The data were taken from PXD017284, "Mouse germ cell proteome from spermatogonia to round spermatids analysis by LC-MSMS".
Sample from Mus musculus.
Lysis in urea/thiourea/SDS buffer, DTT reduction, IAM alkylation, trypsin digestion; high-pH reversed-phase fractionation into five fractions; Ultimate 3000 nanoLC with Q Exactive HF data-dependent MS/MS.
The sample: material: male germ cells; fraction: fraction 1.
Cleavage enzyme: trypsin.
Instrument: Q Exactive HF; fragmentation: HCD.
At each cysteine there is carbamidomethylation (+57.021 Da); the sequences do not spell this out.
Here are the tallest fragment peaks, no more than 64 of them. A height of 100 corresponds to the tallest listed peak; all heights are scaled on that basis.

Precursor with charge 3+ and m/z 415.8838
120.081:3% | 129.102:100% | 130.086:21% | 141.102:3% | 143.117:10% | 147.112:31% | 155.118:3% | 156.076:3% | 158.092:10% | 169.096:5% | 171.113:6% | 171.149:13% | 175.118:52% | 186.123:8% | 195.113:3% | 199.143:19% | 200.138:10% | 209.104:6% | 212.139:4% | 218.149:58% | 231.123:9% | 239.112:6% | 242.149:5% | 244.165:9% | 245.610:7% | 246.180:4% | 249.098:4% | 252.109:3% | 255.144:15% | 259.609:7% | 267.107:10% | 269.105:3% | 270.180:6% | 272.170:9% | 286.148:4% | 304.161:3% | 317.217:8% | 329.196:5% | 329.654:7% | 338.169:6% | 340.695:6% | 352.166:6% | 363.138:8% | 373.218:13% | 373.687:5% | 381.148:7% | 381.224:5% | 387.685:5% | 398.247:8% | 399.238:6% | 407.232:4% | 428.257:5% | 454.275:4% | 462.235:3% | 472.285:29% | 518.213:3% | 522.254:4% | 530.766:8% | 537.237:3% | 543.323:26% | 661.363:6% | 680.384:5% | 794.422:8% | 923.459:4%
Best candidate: GKHENHAVTPR 99%
Molecular formula: C52H84N20O16
Explained intensity: 35%
Protein match: Activating signal cointegrator 1 complex subunit 3 (Ascc3, E9PZJ8)
Measured neutral mass: 1244.630 Da
Fragment ions:
175.118 y1
272.170 y2
373.218 y3
472.285 y4
543.323 y5
680.384 y6
340.695 y6++
794.422 y7
923.459 y8
462.235 y8++
530.766 y9++
186.123 b2
352.166 b6++
387.685 b7++
158.092 y1-NH3
255.144 y2-NH3
454.275 y4-H2O
522.254 y9-NH3++
169.096 b2-NH3
363.138 internal HEN-H2O
381.148 internal HEN
518.213 internal HENH